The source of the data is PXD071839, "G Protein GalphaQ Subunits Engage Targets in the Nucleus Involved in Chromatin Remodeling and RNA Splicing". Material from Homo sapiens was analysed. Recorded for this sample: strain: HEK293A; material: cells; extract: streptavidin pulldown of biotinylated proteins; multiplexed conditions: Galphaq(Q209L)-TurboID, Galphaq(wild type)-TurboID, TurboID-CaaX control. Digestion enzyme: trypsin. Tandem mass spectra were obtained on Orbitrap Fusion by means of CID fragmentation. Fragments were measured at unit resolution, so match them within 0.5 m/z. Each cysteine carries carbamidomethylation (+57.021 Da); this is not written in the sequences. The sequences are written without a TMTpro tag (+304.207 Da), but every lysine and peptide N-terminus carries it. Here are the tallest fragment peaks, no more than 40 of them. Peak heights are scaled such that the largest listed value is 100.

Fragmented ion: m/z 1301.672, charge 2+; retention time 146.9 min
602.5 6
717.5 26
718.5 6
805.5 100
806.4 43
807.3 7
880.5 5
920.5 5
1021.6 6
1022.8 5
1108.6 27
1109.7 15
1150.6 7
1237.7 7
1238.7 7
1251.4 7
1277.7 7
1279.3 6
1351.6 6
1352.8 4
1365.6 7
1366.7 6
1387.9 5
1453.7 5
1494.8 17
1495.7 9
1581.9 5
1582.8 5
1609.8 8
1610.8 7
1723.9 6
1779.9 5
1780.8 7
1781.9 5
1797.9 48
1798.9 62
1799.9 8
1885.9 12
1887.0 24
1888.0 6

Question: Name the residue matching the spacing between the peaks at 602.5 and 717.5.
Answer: With a residue mass of 115.0, aspartate (D) matches the gap of 115.0.

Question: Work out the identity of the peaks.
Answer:
- b3, 602.5
- b4, 717.5
- b4 isotope, 718.5
- y7, 805.5
- y7 isotope, 806.4
- b5, 880.5
- y8, 920.5
- y9, 1021.6
- y9 isotope, 1022.8
- b7, 1108.6
- b7 isotope, 1109.7
- y10, 1150.6
- b8, 1237.7
- y12, 1365.6
- y12 isotope, 1366.7
- y13, 1494.8
- y13 isotope, 1495.7
- b11, 1581.9
- b11 isotope, 1582.8
- y14, 1609.8
- y14 isotope, 1610.8
- b13-H2O, 1779.9
- b13-NH3, 1780.8
- b13-NH3 isotope, 1781.9
- b13, 1797.9
- b13 isotope, 1798.9
- y16, 1885.9

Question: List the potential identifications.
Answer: {"ALLDYLDENTETDPSLVFSR": "99%"}

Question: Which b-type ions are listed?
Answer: b3, b4, b5, b7, b8, b11 and b13.

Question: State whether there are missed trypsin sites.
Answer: There are none.

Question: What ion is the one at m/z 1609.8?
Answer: m/z 1609.8 represents y14, namely the last 14 residues (DENTETDPSLVFSR), charge 1+.

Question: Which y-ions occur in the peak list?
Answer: y7, y8, y9, y10, y12, y13, y14 and y16.